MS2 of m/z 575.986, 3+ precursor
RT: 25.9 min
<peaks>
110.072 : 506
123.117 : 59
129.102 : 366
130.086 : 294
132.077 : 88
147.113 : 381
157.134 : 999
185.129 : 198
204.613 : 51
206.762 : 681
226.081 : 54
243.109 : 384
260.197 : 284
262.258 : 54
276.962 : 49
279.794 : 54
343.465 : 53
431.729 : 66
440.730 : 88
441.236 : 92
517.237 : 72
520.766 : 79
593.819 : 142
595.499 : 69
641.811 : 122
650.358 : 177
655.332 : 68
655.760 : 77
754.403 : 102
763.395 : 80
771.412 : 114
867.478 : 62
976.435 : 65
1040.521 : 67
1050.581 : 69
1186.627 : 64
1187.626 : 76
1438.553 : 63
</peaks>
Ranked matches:
1. AINQLHINRGYGELK (confidence 90%)
Modifications: none | Theoretical neutral mass: 1724.9322 Da | From protein: tRNA-splicing endonuclease (endA, Q8U429) | Protein's organism: Pyrococcus furiosus | Order taken from the database: A1-I2, N3-Q4, H6-E13
Annotated peaks: 147.113 y1 | 260.197 y2 | 1186.627 y10 | 593.819 y10++ | 650.358 y11++ | 771.412 y13++ | 185.129 b2 | 129.102 y1-H2O | 130.086 y1-NH3 | 157.134 a2 | 243.109 internal NQ | 110.072 imm. H | 1187.626 y10 iso1

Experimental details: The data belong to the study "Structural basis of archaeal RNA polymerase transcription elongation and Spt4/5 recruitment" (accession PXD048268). The analysed material came from Pyrococcus furiosus. The sample: strain: HisOnly; material: His-tag affinity eluate from cell lysate; genotype: plasmid expressing 6xHis-tag only; treatment: pulldown bait: His-tag only (control); time: 12 hours growth; medium: half-strength SME with yeast extract, peptone, pyruvate; setting: 95 °C, anaerobic. The digesting enzyme was trypsin. Note that the instrument was Q Exactive HF.